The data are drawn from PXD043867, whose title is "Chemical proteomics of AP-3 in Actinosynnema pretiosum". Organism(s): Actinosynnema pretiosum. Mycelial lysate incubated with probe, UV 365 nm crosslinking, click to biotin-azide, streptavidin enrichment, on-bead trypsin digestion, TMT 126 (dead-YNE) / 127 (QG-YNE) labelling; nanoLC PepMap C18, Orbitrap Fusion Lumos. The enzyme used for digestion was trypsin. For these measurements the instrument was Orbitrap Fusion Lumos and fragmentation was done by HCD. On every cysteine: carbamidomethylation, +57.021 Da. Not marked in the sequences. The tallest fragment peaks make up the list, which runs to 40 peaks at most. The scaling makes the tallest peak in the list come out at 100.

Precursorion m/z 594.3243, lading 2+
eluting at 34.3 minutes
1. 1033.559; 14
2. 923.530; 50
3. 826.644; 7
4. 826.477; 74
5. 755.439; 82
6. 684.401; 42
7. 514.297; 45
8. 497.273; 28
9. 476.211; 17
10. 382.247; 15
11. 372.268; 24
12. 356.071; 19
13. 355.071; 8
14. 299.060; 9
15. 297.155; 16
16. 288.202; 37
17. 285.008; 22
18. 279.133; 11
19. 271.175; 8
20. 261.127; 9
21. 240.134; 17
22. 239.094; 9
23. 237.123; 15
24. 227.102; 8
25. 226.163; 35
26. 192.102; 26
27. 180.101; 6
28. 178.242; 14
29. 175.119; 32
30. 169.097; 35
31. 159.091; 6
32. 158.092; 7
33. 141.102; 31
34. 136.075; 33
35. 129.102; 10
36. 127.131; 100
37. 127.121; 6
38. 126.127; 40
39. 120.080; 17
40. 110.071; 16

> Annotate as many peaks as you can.
y1 +R = 175.119; y2 +L = 288.202; y4 +PE = 514.297; y6 +GL = 684.401; y7 +A = 755.439; y8 +A = 826.477; y9 +P = 923.530; y1-17 = 158.092; y2-17 = 271.175; y4-17 = 497.273; a2 = 237.123; int. PA-28 = 141.102; int. PA = 169.097; int. PE = 227.102; int. PAA = 240.134; int. PAAG = 297.155; Imm-Y = 136.075

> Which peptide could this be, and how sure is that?
YTPAAGLPELR
Match confidence: high, 99%

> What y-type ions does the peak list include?
y1, y2, y4, y6, y7, y8 and y9.